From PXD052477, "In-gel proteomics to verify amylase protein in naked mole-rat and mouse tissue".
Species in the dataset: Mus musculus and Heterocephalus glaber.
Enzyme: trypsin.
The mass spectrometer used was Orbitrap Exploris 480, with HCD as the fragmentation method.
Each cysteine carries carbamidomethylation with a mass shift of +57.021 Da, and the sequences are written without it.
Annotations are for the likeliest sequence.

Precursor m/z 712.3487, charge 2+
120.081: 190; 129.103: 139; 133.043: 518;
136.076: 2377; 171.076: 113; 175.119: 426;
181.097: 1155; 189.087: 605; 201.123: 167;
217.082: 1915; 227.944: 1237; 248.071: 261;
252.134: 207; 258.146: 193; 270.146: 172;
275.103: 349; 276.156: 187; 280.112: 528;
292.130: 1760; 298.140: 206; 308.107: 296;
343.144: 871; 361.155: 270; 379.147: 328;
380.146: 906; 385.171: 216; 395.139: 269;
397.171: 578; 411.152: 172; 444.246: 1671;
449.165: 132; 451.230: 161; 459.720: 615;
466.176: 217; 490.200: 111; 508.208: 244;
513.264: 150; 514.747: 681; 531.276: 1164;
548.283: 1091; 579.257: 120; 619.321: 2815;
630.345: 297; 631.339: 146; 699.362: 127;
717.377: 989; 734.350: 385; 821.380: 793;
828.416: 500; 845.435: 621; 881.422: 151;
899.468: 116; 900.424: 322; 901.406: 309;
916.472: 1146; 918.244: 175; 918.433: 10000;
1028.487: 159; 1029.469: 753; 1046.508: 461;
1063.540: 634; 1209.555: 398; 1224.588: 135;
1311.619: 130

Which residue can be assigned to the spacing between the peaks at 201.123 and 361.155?
A difference of 160.032 is observed; it matches cysteine (C) with carbamidomethylation, residue mass 160.031.

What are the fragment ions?
276.16 [y2 +EK], 444.25 [y4 +PA], 531.28 [y5 +S], 630.35 [y6 +V], 717.38 [y7 +S], 845.44 [y8 +Q], 916.47 [y9 +A], 1063.54 [y10 +F], 201.12 [b2 +LS], 361.16 [b3 +C], 579.26 [b5 +FA], 129.10 [y1-H2O], 258.15 [y2-H2O], 513.26 [y5-H2O], 699.36 [y7-H2O], 828.42 [y8-NH3], 1046.51 [y10-NH3], 343.14 [b3-H2O], 298.14 [internal PAE], 385.17 [internal SPAE], 395.14 [internal SCF], 466.18 [internal SCFA], 120.08 [imm. F], 133.04 [imm. C(cam)]

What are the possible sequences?
1) LSCFAQSVSPAEK, firm, 99%

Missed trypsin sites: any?
Zero missed sites.